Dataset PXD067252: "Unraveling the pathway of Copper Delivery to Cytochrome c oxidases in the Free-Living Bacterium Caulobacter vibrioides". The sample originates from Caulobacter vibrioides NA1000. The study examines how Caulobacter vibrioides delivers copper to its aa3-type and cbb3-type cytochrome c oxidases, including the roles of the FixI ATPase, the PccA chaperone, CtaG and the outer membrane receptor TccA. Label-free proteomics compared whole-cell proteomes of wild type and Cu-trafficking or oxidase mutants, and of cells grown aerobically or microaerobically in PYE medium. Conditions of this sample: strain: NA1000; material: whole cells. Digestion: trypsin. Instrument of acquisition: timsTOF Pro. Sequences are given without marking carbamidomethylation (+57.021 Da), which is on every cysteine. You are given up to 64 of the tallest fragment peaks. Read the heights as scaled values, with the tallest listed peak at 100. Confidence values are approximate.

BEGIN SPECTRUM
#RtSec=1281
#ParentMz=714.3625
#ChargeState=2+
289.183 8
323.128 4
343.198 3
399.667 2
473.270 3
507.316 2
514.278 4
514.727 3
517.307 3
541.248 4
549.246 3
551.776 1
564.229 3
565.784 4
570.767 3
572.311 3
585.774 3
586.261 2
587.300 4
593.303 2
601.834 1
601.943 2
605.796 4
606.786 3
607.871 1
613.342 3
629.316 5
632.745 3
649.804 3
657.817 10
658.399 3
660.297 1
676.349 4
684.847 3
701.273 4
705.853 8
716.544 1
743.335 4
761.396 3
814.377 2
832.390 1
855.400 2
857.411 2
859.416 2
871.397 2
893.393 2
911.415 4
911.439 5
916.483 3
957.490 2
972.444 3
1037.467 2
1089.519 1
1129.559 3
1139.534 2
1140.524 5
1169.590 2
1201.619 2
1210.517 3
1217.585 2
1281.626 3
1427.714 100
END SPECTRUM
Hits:
#1 LPDADRQDLDAAK (99%)
Explained intensity: 53%
Bonds covered: 8 of 12
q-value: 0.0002
Residues whose order the peaks leave open: A4-D5, R6-D8, L9-D10
Marked peaks: y3 (289.183), y5 (517.307), y8 (916.483), y10^2 (551.776), y11 (1217.585), y12^2 (657.817), b8 (911.415), b10 (1139.534), b11^2 (605.796), b12 (1281.626), b8-18 (893.393), precursor-17^2 (705.853), precursor (1427.714)